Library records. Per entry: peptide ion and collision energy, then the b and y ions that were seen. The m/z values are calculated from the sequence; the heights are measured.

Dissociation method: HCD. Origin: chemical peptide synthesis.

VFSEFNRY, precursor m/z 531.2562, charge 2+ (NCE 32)
247.1441:120 b2;334.1761:20 b3;452.2252:40 y3;599.2936:170 y4;
728.3362:140 y5;815.3682:999 y6;962.4366:230 y7

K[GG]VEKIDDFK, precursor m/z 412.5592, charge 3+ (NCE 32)
147.1128:330 y1;294.1812:999 y2;342.2136:30 b2;383.2107:50 y6^2;
409.2082:170 y3;414.2347:120 b6^2;447.7320:50 y7^2;471.2562:50 b3;
497.2662:110 y8^2;524.2351:350 y4;637.3192:310 y5;765.4141:150 y6;
894.4567:180 y7;993.5251:110 y8

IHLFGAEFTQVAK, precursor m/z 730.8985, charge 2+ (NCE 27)
147.1128:40 y1;218.1499:70 y2;251.1503:999 b2;317.2183:40 y3;
364.2343:609 b3;445.2769:30 y4;508.7636:10 b9^2;511.3027:80 b4;
546.3246:30 y5;568.3242:20 b5;572.7929:20 b10^2;639.3613:30 b6;
674.3564:370 y12^2;693.3930:40 y6;768.4039:30 b7;822.4356:40 y7;
893.4727:40 y8;915.4723:20 b8;950.4942:190 y9;1097.5626:330 y10;
1144.5786:20 b10;1210.6466:390 y11;1243.6470:20 b11;1314.6841:10 b12

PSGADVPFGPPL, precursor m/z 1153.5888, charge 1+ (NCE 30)
185.0921:10 b2;229.1547:130 y2;242.1135:10 b3;313.1506:70 b4;
326.2074:609 y3;383.2289:310 y4;428.1776:270 b5;527.2460:150 b6;
530.2973:30 y5;624.2988:40 b7;627.3501:999 y6;726.4185:60 y7;
771.3672:60 b8;828.3887:120 b9;925.4414:30 b10